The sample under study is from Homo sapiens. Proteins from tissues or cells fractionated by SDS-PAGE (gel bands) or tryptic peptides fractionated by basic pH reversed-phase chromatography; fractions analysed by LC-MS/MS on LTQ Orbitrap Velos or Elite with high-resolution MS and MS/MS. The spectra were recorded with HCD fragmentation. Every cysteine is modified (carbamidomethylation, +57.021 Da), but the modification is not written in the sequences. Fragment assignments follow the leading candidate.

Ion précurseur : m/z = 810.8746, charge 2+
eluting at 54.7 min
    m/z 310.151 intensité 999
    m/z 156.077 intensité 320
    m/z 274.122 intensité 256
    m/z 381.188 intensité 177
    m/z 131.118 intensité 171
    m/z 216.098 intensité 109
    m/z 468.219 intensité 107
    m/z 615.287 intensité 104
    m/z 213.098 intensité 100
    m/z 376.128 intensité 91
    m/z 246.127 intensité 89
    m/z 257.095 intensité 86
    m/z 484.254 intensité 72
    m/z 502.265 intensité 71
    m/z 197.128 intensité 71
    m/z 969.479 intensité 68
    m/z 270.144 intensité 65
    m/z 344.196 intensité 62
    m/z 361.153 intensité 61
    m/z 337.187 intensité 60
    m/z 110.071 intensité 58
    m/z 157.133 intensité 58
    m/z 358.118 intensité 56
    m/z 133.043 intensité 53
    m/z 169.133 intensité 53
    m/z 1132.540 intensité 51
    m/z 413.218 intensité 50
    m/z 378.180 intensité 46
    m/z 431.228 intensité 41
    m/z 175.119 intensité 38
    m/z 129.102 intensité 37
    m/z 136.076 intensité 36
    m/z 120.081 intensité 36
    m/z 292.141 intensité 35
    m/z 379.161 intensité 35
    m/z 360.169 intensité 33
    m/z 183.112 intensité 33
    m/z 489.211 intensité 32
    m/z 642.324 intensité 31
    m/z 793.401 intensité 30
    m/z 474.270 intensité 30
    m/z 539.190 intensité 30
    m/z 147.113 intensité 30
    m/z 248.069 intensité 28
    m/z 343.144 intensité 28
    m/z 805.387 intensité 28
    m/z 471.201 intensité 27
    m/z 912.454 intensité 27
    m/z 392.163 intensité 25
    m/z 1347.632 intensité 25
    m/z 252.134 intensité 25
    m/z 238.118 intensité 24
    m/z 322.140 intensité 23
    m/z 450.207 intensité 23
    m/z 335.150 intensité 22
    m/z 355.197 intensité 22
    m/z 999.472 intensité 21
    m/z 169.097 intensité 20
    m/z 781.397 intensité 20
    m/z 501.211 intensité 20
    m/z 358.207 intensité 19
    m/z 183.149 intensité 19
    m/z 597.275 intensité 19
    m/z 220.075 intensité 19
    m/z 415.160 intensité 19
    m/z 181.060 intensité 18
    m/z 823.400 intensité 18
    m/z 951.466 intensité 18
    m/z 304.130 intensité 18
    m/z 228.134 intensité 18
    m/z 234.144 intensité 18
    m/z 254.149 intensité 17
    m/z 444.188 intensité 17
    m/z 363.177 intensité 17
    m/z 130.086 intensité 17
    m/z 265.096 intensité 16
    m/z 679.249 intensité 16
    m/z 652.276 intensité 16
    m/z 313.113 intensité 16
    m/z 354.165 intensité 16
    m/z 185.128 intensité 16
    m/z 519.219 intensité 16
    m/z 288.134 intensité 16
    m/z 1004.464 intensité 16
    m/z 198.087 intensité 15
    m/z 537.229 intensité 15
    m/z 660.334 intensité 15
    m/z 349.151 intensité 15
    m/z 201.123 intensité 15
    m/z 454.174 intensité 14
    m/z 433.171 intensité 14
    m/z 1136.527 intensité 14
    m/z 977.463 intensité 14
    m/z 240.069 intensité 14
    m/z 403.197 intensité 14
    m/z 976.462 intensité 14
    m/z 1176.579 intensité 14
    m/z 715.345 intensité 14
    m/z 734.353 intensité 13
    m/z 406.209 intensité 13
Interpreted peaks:
- Imm-H, 110.07
- Imm-F, 120.08
- Imm-C(cam), 133.04
- Imm-Y, 136.08
- y1, 156.08
- internal-AP, 169.10
- internal-PV-CO, 169.13
- internal-PV, 197.13
- internal-SQ-H2O, 198.09
- y2, 213.10
- internal-SQ, 216.10
- internal-CS-CO, 220.08
- a2, 246.13
- internal-CS, 248.07
- b2, 274.12
- y3-H2O, 292.14
- internal-YGT-H2O, 304.13
- y3, 310.15
- internal-YGT, 322.14
- b3-H2O, 343.14
- internal-PVF, 344.20
- internal-QYG, 349.15
- internal-GTPV, 355.20
- internal-CSQ-H2O, 358.12
- b3, 361.15
- y4-H2O, 363.18
- internal-CSQ, 376.13
- internal-SQY, 379.16
- y4, 381.19
- internal-FSAP, 403.20
- y8²⁺, 406.21
- internal-PVFS, 431.23
- y5-H2O, 450.21
- y5, 468.22
- b4-H2O, 471.20
- b4, 489.21
- internal-PVFSA, 502.27
- internal-CSQY, 539.19
- y6-H2O, 597.28
- y6, 615.29
- b5, 652.28
- y8-H2O, 793.40
- y9, 912.45
- y10-H2O, 951.47
- y10, 969.48
- y11, 1132.54
- y13, 1347.63
Potential peptides: {"LCSQYGTPVFSAPGH": "almost certain, 99%"}
PTMs: only the fixed ones
Monoisotopic mass: 1619.7402 Da
Matched intensity: 71%
Protein: Microtubule-associated protein 1A (MAP1A, P78559)
Residues: 954-968
Order taken from the database: L1-C2, P8-V9